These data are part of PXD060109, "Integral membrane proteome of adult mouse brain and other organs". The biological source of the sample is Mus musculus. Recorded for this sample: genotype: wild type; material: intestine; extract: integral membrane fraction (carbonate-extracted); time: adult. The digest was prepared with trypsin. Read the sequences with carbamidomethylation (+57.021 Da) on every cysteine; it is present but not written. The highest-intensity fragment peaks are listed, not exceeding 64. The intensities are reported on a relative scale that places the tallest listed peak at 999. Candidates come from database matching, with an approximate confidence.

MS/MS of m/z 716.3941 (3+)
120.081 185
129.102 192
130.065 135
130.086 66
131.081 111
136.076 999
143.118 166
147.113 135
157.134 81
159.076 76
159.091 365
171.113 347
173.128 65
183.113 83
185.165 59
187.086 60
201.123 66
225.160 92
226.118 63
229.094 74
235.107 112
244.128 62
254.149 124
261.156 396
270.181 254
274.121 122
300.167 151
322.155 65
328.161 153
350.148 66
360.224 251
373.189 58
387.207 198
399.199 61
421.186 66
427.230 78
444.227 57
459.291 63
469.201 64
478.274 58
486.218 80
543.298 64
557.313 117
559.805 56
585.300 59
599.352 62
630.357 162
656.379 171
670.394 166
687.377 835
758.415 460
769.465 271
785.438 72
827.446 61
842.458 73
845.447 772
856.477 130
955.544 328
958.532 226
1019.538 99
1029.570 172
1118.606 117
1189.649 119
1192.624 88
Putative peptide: VAVLCLLWYALSAGGNVVNK
Conf.: 0.99
Lower-ranked matches: none in contention
Molecular formula: C99H159N25O26S
Precursor mass error: -0.2 ppm
Matched intensity: 80%
Backbone bonds with an ion: 16 of 19
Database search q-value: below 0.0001
Measured neutral mass: 2146.160 Da
Residues whose order the peaks leave open: V1-A2, L4-C5, G15-N16
Assignments:
- imm Y, 136.076
- y(7)+, 687.377
- y(9)+, 845.447
- y(8)+, 758.415
- y(2)+, 261.156
- imm W, 159.091
- b(2)+, 171.113
- b(8)+, 955.544
- b(7)+, 769.465
- b(3)+, 270.181
- y(3)+, 360.224
- y(10)+, 958.532
- int LCL, 387.207
- y(1)-H2O+, 129.102
- y(11)+, 1029.570
- b(6)+, 656.379
- a(2)+, 143.118
- y(6)+, 630.357
- int GGNV, 328.161
- y(1)+, 147.113
- int LC, 274.121
- b(10)+, 1189.649
- b(9)+, 1118.606
- int YA, 235.107
- y(2)++, 131.081
- y(12)+, 1192.624
- int LS-H2O, 183.113
- int NVVN, 427.230
- int SA, 159.076
- int GGN, 229.094
- y(1)-NH3+, 130.086
- int LS, 201.123
- int WYA, 421.186
- int WY, 350.148
- int LS-CO, 173.128
- int WY-CO, 322.155
- b(5)+, 543.298
- y(4)+, 459.291
- y(2)-NH3+, 244.128
- int VLC, 373.189
- int AVLC, 444.227